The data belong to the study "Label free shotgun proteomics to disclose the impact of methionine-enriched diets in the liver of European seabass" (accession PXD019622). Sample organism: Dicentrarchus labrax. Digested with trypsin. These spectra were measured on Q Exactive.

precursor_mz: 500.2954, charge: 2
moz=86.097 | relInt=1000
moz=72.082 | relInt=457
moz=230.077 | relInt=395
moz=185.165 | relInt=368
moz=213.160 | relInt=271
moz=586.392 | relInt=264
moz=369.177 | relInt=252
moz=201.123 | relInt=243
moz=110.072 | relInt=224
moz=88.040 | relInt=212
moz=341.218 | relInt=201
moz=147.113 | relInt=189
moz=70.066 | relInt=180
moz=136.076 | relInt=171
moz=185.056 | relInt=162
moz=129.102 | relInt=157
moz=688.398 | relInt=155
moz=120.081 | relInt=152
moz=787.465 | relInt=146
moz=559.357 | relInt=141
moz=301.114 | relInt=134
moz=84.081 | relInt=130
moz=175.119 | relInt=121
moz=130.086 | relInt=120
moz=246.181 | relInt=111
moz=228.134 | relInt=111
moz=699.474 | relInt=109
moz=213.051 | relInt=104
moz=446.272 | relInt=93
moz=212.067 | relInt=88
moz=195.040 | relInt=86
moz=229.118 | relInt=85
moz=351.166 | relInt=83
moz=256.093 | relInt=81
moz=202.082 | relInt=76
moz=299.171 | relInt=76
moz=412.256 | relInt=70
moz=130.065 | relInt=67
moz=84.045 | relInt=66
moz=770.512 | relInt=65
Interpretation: DNAINLLVK
Confidence in the match: 0.99
Modified residues: none; Calculated mass: 998.5760 Da; Bond coverage: 5 of 8; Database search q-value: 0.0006; Protein match: Unc-45 myosin chaperone A (unc45a, A0A8C4F2L0); Residues: 339-347; Observed mass: 998.576 Da
Identified fragments: 147.113 is y(1), 246.181 is y(2), 586.392 is y(5), 699.474 is y(6), 770.512 is y(7), 230.077 is b(2), 301.114 is b(3), 129.102 is y(1)-H2O, 130.086 is y(1)-NH3, 212.067 is b(2)-H2O, 213.051 is b(2)-NH3, 88.040 is a(1), 202.082 is a(2), 228.134 is internal IN, 299.171 is internal NAI, 341.218 is internal INL, 412.256 is internal AINL, 72.082 is immonium V, 84.081 is immonium K-NH3, 86.097 is immonium L/I
Probable second peptide in the scan: VLVEILASR, charge 2, m/z 500.31; its peaks: 175.119 is y(1), 213.160 is b(2), 446.272 is y(4), 559.357 is y(5), 688.398 is y(6), 787.465 is y(7)